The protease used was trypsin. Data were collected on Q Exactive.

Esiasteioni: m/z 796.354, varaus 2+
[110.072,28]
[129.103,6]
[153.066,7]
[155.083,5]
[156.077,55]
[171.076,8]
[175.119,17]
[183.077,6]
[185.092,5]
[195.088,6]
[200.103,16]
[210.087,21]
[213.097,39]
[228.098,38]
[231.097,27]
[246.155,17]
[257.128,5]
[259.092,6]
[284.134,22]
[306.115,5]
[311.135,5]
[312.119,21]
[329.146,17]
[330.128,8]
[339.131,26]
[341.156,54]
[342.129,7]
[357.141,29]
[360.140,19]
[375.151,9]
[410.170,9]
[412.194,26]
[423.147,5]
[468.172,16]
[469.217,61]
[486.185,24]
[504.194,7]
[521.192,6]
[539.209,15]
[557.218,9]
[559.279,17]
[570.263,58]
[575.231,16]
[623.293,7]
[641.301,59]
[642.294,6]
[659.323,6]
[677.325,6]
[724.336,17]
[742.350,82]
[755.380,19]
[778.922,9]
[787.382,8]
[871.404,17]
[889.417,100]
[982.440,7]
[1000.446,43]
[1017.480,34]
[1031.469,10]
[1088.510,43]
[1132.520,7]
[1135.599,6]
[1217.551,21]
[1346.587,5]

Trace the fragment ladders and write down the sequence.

Since the precursor at m/z 796.354 has charge 2+, its neutral mass is 1590.693 Da.

Take water plus a proton (19.018) as the start and read the y series from the C-terminus:
y1 156.077: +137.059 = H
y2 213.097: +57.020 = G
y3 284.134: +71.037 = A
y4 341.156: +57.022 = G
y5 412.194: +71.038 = A
y6 469.217: +57.023 = G
y7 570.263: +101.046 = T
y8 641.301: +71.038 = A
y9 742.350: +101.049 = T
y10 889.417: +147.067 = F
y11 1017.480: +128.063 = Q
y12 1088.510: +71.030 = A
y13 1217.551: +129.041 = E
y14 1346.587: +129.036 = E
Remaining mass between the last y ion and MH+: 245.11 = unidentified residues

For the b series, read from the N-terminus and start from a proton (1.007):
b 375.151: +374.144 = unidentified residues
b 504.194: +129.043 = E
b 575.231: +71.037 = A

Reading, N- to C-terminus: <gap 245.11>EEAQFTATGAGAGH (unresolved stretches are given as masses).

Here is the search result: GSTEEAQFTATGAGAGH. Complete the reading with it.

Gap 245.11 -> GST (245.101)
Calculated mass 1590.691 Da; observed 1590.693 Da.

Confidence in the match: 0.99
Fragment annotation: 156.077 (y1 +H), 213.097 (y2 +G), 284.134 (y3 +A), 341.156 (y4 +G), 412.194 (y5 +A), 469.217 (y6 +G), 570.263 (y7 +T), 641.301 (y8 +A), 742.350 (y9 +T), 889.417 (y10 +F), 1017.480 (y11 +Q), 1088.510 (y12 +A), 1217.551 (y13 +E), 1346.587 (y14 +E), 375.151 (b4), 504.194 (b5 +E), 575.231 (b6 +A), 195.088 (y2-18), 623.293 (y8-18), 871.404 (y10-18), 1000.446 (y11-17), 228.098 (b3-18), 357.141 (b4-18), 486.185 (b5-18), 557.218 (b6-18), 200.103 (internal AQ), 231.097 (internal TE), 259.092 (internal EE), 311.135 (internal EAQ-18), 312.119 (internal EEA-18), 329.146 (internal EAQ), 330.128 (internal EEA), 342.129 (internal TEE-18), 360.140 (internal TEE), 110.072 (H immonium)